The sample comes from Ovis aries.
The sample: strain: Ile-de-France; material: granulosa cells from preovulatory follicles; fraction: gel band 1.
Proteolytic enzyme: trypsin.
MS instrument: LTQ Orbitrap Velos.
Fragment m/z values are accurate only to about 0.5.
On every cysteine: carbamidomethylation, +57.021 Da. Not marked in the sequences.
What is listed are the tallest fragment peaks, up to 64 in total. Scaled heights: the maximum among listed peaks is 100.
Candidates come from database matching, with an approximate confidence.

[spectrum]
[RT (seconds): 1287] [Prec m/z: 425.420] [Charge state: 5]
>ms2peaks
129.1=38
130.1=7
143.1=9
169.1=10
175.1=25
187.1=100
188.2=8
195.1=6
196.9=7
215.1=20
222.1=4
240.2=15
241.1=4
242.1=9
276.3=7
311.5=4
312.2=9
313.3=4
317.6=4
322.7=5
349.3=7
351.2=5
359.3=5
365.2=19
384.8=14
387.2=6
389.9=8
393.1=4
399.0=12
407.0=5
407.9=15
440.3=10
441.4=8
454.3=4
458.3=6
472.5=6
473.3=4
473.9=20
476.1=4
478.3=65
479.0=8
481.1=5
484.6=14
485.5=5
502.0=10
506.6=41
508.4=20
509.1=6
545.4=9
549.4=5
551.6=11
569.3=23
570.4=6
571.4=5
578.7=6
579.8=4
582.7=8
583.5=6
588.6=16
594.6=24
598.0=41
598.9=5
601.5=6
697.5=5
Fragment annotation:
187.1: a2
598.0: y10(2+)
175.1: y1
594.6: y15(3+)
569.3: y4
215.1: b2
508.4: y13(3+)
384.8: y6(2+)
399.0: y10(3+)
440.3: y3
312.2: y2
570.4: y4 M+1
549.4: y9(2+)
697.5: y5
454.3: b4-H2O
Putative peptide: TLKEEAEKPEEAAKEQHR
Certainty: confident, 99%
PTMs: none | Theoretical neutral mass: 2122.0655 Da | Intensity explained: 39% | Cleavages seen: 11 of 17 | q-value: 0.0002